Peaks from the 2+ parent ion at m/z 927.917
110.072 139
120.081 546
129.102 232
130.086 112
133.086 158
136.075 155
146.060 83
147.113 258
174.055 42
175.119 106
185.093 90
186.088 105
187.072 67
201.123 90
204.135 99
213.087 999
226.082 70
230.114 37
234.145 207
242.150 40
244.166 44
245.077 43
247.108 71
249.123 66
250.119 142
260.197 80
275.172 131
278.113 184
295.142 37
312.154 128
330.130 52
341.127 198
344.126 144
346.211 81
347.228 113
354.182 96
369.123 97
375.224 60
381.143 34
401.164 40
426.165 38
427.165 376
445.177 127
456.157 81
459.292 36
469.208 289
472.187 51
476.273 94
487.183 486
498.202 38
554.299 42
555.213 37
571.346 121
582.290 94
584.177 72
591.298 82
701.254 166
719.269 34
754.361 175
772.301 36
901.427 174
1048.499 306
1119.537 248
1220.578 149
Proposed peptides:
1) QYPDMTAFFYDELSK - 0.99
Observed mass: 1853.819 Da; Stretches of unproven order: Q1-M5
Marked peaks:
147.113,y1
234.145,y2
347.228,y3
476.273,y4
591.298,y5
754.361,y6
901.427,y7
1048.499,y8
1119.537,y9
1220.578,y10
129.102,y1-H2O
130.086,y1-NH3
487.183,b4-NH3
719.269,b6-NH3
344.126,internal PDM
426.165,internal FYD
445.177,internal PDMT
120.081,immonium F
136.075,immonium Y

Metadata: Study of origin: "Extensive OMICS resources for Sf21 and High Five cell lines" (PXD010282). Species in the dataset: Spodoptera frugiperda and Trichoplusia ni. Conditions of this sample: strain: Sf21; material: cells; extract: tryptic peptides, high pH reversed-phase prefractionated; method: MaxQuant Andromeda peak list, HCD FTMS. Digestion of the proteins employed trypsin. Peaks come from MaxQuant's processed lists, in which most multiply charged fragments are given as 1+.